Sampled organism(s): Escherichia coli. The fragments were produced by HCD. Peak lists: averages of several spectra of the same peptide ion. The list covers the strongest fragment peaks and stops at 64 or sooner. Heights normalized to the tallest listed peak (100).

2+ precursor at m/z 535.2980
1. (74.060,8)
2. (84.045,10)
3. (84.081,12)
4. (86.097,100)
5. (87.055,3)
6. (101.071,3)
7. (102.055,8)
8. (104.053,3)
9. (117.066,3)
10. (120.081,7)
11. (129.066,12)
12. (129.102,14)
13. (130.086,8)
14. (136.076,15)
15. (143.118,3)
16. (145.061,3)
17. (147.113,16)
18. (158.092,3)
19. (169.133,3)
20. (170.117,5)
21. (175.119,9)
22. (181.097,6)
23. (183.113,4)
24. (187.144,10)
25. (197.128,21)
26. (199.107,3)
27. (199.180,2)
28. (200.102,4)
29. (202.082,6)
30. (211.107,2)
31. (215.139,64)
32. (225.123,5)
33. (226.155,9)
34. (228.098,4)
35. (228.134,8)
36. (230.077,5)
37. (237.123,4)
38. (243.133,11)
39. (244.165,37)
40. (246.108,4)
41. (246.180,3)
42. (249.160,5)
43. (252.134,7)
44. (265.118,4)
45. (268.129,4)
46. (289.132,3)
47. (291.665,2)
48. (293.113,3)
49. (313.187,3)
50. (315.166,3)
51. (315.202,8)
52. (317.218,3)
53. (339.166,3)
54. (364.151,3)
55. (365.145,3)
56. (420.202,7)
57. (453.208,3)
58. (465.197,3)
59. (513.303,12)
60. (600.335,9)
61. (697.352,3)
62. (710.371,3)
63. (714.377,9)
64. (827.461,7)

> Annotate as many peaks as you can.
147.113 → y1
244.165 → y2
315.202 → y3
513.303 → y5
600.335 → y6
714.377 → y7
827.461 → y8
243.133 → b2
129.102 → y1-18
130.086 → y1-17
226.155 → y2-18
291.665 → y6-18^2+
697.352 → y7-17
225.123 → b2-18
102.055 → a1
215.139 → a2
181.097 → internal PT-18
199.107 → internal PT
202.082 → internal NS
228.134 → internal LN
315.166 → internal LNS
74.060 → T immonium
84.045 → E-18 immonium
84.081 → K-17 immonium
86.097 → L/I immonium
87.055 → N immonium

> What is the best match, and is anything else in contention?
EILNSPTAPK
How sure: 99%

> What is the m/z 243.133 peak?
The signal at m/z 243.133 is annotated b2: the first 2 residues (EI), charge 1+.

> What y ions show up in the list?
y1, y2, y3, y5, y6, y7 and y8.

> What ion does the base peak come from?
Ion L/I immonium is the peak at m/z 86.097: the immonium ion of leucine or isoleucine.

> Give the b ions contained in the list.
b2.